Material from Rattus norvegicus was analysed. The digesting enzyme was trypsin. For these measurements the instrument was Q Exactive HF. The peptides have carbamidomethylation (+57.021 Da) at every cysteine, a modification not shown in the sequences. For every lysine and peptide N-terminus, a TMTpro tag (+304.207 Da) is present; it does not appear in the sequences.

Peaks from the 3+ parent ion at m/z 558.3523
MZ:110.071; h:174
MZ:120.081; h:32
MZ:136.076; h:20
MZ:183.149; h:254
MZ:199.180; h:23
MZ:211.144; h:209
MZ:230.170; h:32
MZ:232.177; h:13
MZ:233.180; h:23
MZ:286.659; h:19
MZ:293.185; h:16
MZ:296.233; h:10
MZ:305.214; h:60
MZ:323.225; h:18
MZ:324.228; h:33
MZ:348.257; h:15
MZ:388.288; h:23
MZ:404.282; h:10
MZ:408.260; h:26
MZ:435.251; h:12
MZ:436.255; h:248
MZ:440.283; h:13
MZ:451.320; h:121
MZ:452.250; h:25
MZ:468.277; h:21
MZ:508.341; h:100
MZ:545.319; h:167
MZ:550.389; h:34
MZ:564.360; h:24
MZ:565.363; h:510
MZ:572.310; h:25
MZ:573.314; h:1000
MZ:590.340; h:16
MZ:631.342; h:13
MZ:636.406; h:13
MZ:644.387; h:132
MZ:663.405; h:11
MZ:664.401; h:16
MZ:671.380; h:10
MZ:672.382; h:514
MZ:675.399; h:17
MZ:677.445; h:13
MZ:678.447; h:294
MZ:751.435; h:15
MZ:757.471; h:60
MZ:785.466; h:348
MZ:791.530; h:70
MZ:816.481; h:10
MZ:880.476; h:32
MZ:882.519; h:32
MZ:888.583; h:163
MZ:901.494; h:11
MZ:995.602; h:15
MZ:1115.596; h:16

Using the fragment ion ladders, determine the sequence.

At charge 3+, a precursor m/z of 558.3523 gives a neutral mass of 1672.035 Da.

Reading from the C-terminal end, the y series starts at water plus a proton (19.018):
y1 451.320: +432.302 = K(+304.21)
y2 508.341: +57.021 = G
y3 565.363: +57.022 = G
y4 678.447: +113.084 = L/I
y5 791.530: +113.083 = L/I
y6 888.583: +97.053 = P
Last y -> MH+ (whole peptide): 784.46 = a gap, left open

b-ion series, N-terminus onward, starting at 1.007 (a proton):
b1 436.255: +435.248 = M with the terminal +304.21
b2 573.314: +137.059 = H
b3 672.382: +99.068 = V
b4 785.466: +113.084 = L/I
b5 882.519: +97.053 = P
b6 995.602: +113.083 = L/I

The matching peptide is MHVLPLIGGK; 1672.036 Da is its calculated mass. Caveat: nothing in these steps tells L from I.

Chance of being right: 0.99
Peak identities: 573.314 [b2] | 672.382 [b3] | 565.363 [y3] | 785.466 [b4] | 678.447 [y4] | 183.149 [int LP-CO] | 436.255 [b1] | 211.144 [int LP] | 110.071 [H immonium] | 545.319 [a2] | 888.583 [y6] | 644.387 [a3] | 451.320 [y1] | 508.341 [y2] | 791.530 [y5] | 757.471 [a4] | 305.214 [intact tag] | 324.228 [int LPL] | 882.519 [b5] | 408.260 [a1] | 995.602 [b6]